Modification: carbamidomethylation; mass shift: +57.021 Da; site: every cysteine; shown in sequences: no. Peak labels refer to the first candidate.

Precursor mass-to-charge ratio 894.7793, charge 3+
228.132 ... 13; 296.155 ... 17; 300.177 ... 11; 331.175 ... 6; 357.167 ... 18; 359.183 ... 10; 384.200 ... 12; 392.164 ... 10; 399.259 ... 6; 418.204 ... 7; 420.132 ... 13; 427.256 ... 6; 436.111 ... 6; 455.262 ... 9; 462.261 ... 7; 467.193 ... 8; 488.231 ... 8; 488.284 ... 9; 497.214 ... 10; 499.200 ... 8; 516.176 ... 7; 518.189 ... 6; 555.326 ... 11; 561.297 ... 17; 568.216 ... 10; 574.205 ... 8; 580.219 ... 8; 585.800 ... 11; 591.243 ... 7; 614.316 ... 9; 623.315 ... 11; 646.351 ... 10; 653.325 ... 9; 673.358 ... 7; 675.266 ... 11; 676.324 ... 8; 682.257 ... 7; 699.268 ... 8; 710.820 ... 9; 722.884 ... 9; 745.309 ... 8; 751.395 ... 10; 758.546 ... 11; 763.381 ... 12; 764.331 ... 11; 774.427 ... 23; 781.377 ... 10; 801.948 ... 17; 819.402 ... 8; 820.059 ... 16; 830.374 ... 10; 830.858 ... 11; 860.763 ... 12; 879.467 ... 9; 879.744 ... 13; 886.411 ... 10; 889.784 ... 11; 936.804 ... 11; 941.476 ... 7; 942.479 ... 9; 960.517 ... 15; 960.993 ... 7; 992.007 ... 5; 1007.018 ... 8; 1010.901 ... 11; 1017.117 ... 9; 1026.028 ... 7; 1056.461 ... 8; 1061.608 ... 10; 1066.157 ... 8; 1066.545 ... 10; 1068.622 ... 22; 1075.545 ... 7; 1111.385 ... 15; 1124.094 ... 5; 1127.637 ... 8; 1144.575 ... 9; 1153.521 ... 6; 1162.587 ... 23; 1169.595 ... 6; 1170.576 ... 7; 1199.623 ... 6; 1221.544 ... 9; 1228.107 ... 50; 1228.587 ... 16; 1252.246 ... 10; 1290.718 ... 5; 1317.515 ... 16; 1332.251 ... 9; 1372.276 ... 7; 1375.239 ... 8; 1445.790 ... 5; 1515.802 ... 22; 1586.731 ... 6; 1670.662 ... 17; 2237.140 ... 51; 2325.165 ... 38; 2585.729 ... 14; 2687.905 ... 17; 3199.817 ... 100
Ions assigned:
ion	m/z
y5	561.297
y9	941.476
y13^2+	673.358
y14^2+ +V	722.884
y15 +A	1515.802
y18^2+ +YQI	960.517
y20^2+ +TE	1075.545
y21 +S	2237.140
y22^2+ +S	1162.587
y23^2+ +M	1228.107
b2 +NL	228.132
b3 +M	359.183
y6-H2O	614.316
y20-H2O^2+	1066.545
b7-H2O	745.309
b11-NH3	1221.544
a3	331.175
Peptide: NLMSSTEYQIAVFAVSAHTASEGLR, probability 90%
Molecular formula: C116H184N32O39S
Calculated mass: 2681.3119 Da
Error: +1.5 ppm
Intensity explained: 22%
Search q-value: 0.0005
Order taken from the database: N1-L2, T6-E7, Y8-I10, F13-S16, A17-A20, S21-R25

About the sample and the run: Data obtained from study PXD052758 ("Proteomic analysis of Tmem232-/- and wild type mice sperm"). Organism(s): Mus musculus. Experimental condition: material: sperm from caudal epididymis; time: 8 weeks old; multiplexed genotypes: Tmem232 knockout and wild type. Proteins were digested with trypsin. The instrument used was timsTOF Pro. Note that fragments of known charge are reported as if singly charged.